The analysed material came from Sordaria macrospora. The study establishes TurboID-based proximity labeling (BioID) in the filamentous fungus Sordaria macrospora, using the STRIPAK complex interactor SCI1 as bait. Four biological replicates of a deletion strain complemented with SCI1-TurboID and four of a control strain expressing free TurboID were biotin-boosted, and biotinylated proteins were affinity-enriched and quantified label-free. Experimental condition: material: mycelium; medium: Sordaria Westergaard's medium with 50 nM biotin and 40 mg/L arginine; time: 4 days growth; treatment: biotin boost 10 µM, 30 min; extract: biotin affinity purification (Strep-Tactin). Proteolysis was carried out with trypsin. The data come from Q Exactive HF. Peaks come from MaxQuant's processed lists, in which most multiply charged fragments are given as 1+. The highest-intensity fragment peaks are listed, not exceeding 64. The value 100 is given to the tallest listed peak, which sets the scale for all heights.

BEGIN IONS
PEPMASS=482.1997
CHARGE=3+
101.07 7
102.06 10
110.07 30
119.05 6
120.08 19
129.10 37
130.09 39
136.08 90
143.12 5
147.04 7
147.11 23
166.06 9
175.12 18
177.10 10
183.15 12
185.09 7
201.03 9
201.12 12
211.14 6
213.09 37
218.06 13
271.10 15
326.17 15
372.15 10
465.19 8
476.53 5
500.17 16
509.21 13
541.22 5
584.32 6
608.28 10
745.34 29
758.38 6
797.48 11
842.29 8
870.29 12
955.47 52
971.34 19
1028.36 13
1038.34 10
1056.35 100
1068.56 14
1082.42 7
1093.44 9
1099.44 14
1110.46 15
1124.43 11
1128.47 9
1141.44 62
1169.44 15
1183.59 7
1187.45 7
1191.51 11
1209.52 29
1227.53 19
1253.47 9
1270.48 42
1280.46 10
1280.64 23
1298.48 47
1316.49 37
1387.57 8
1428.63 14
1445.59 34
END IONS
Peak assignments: 147.11 is y1 +K, 1128.47 is y9, 1227.53 is y10 +V, 1387.57 is y11 +C[Carbamidomethyl], 218.06 is b2 +GC[Carbamidomethyl], 1056.35 is b9, 1169.44 is b10 +L, 1298.48 is b11 +E, 129.10 is y1-18, 130.09 is y1-17, 1110.46 is y9-18, 1209.52 is y10-18, 1038.34 is b9-18, 1028.36 is a9, 1141.44 is a10, 1270.48 is a11, 476.53 is prec-17^3+, 101.07 is Q immonium, 102.06 is E immonium
Peptide: GC[Carbamidomethyl]VNSWQEGLEK plus a calcium ion in place of two protons (+37.947 Da), site not determined 90%